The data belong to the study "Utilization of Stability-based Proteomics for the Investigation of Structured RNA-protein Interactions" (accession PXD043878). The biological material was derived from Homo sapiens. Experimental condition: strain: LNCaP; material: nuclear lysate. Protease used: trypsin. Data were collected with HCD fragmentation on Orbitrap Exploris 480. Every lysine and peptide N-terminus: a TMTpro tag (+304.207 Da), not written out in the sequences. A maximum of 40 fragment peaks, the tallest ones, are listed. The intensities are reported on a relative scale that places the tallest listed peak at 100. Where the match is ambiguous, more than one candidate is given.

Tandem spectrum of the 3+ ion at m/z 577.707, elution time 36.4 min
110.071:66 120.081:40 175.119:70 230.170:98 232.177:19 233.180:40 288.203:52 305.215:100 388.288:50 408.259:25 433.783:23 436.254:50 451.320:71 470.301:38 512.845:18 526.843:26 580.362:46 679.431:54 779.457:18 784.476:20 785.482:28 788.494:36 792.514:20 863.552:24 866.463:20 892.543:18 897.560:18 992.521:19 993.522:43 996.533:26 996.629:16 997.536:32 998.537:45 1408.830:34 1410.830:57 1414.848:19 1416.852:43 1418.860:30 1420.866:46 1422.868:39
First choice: MKAIVEK [confident]
Formula: C60[13C]21H142N12[15N]6O19S
Theoretical neutral mass: 1730.0946 Da
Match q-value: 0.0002
Stretches of unproven order: none
Peak labels:
110.071 66 unknown
120.081 40 unknown
175.119 70 unknown
230.170 98 unknown
232.177 19 unknown
233.180 40 unknown
288.203 52 unknown
305.215 100 intact tag
388.288 50 unknown
408.259 25 a1
433.783 23 unknown
436.254 50 b1
451.320 71 y1
470.301 38 b3²⁺
512.845 18 unknown
526.843 26 b4²⁺
580.362 46 y2
679.431 54 y3
779.457 18 unknown
784.476 20 unknown
785.482 28 unknown
788.494 36 unknown
792.514 20 y4
863.552 24 y5
866.463 20 unknown
892.543 18 unknown
897.560 18 unknown
992.521 19 unknown
993.522 43 unknown
996.533 26 unknown
996.629 16 unknown
997.536 32 unknown
998.537 45 unknown
1408.830 34 unknown
1410.830 57 unknown
1414.848 19 unknown
1416.852 43 unknown
1418.860 30 unknown
1420.866 46 unknown
1422.868 39 unknown